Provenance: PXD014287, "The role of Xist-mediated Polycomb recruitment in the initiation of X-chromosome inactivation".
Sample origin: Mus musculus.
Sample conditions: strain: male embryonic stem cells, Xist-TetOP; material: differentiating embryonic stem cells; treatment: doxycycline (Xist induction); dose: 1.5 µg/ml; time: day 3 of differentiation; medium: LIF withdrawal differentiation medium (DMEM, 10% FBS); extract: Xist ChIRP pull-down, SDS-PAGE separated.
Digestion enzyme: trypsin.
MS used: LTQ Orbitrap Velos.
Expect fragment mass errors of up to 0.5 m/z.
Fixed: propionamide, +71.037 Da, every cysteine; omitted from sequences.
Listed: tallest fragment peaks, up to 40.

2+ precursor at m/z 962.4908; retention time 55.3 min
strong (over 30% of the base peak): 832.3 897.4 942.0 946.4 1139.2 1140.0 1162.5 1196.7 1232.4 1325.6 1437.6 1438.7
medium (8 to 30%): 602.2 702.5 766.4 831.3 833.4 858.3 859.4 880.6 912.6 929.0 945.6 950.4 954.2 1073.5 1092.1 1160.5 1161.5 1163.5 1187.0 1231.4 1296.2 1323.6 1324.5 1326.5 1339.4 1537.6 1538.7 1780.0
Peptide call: GM[Oxidation]ALVLYSEIEDAQAAVK
Certainty: 90%
Mods: oxidation on M2
Elemental formula: C84H138N20O29S
Precursor mass error: +0.6 ppm
Intensity explained: 14%
Cleavages seen: 5 of 17
Source protein: Msx2-interacting protein (Spen, Q62504)
Order not fixed by the main ion series: G1-L6, E9-I10, D12-K18
What each peak is: 702.5 (y7); 831.3 (y8); 1073.5 (y10); 1160.5 (y11); 1161.5 (y11 iso1); 1323.6 (y12); 1324.5 (y12 iso1)